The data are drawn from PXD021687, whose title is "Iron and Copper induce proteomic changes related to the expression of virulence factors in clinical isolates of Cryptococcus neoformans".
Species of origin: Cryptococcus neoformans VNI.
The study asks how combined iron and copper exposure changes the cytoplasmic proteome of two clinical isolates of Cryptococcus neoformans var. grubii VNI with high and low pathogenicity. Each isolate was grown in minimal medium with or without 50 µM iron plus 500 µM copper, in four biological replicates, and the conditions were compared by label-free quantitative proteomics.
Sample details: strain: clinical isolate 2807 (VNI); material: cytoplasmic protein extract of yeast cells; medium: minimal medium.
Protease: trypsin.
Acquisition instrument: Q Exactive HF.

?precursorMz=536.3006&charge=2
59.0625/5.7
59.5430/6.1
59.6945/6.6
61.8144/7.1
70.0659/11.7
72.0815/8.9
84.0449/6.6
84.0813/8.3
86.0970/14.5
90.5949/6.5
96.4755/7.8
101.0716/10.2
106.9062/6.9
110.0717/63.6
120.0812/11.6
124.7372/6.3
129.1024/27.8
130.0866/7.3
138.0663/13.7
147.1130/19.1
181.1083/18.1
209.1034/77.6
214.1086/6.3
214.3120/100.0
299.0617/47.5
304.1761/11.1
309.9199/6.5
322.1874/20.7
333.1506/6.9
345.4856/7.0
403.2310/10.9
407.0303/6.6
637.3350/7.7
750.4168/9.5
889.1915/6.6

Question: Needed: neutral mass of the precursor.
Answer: First m/z − 1.00728, then × 2: 1070.587 Da.

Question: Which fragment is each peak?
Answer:
  84.0449 immonium Q-NH3
  84.0813 immonium K-NH3
  86.0970 immonium L/I
  101.0716 immonium Q
  110.0717 immonium H
  129.1024 y1-H2O
  130.0866 y1-NH3
  147.1130 y1
  181.1083 a2
  209.1034 b2
  304.1761 b3-H2O
  322.1874 b3
  403.2310 y4
  637.3350 y6
  750.4168 y7

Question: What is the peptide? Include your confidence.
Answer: HAIIYAGAQK (confidence 99%)

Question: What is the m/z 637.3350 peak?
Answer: m/z 637.3350: y6, the last 6 residues (YAGAQK), charge 1+.